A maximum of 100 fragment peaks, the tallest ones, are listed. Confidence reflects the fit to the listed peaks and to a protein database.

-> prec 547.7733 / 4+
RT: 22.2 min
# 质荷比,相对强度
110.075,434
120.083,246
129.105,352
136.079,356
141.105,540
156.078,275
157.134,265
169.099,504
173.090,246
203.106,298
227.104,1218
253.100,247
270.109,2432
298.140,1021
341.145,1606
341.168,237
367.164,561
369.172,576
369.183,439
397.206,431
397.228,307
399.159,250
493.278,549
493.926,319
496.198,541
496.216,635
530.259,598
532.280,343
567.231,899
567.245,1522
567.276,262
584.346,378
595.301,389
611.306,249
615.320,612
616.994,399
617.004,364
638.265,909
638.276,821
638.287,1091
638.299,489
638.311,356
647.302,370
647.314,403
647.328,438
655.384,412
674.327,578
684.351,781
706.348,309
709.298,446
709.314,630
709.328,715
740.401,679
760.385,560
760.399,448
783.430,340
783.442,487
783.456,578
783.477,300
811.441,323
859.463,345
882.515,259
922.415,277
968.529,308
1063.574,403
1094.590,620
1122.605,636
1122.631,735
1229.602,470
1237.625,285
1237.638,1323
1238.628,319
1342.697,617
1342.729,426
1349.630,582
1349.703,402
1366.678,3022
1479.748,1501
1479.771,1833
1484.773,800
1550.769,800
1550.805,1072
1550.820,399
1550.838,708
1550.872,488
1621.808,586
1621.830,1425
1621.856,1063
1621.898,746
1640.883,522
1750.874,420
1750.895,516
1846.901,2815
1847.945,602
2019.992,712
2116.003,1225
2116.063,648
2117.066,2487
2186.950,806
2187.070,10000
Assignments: a2 at 141.105, y1 at 156.078, b2 at 169.099, internal PGD at 270.109, internal PEA at 298.140, b4 at 341.145, y3 at 399.159, y12^3 at 493.926, b6 at 567.245, internal PEAALE at 611.306, b7 at 638.276, y19^3 at 706.348, b8 at 709.314, y12^2 at 740.401, y9 at 1122.605, y10 at 1237.638, y11-NH3 at 1349.630, y11 at 1366.678, y12 at 1479.771, y13 at 1550.805, y14 at 1621.830, y15 at 1750.874, y16 at 1847.945, y18 at 2019.992, y19 at 2117.066
Shortlist:
1) APGDPEAALEDNLARIRENH - firm
Modifications: none; Monoisotopic mass: 2187.0669 Da; Mass error: -1.3 ppm; Share of listed intensity explained: 33%; Backbone bonds with an ion: 12 of 19; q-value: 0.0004; Protein match: Mannosyl-oligosaccharide 1,2-alpha-mannosidase IA (MAN1A1, P33908); Location: 109-128; Species: Homo sapiens; Precursor neutral mass: 2187.064 Da; Residues the ladder does not order: G3-D4, N12-R17, E18-N19

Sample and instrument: Biological source: Homo sapiens. Conditions of this sample: run type: fraction series; strain: IHW09090; material: HLA-homozygous B lymphoblastoid cells; medium: RPMI with 15% fetal bovine serum and sodium pyruvate; extract: HLA-DQ-bound peptides (SPVL3 antibody affinity eluate); fraction: RP-HPLC fraction 23. The peptides were measured without protease digestion. The mass spectrometer was TripleTOF 5600.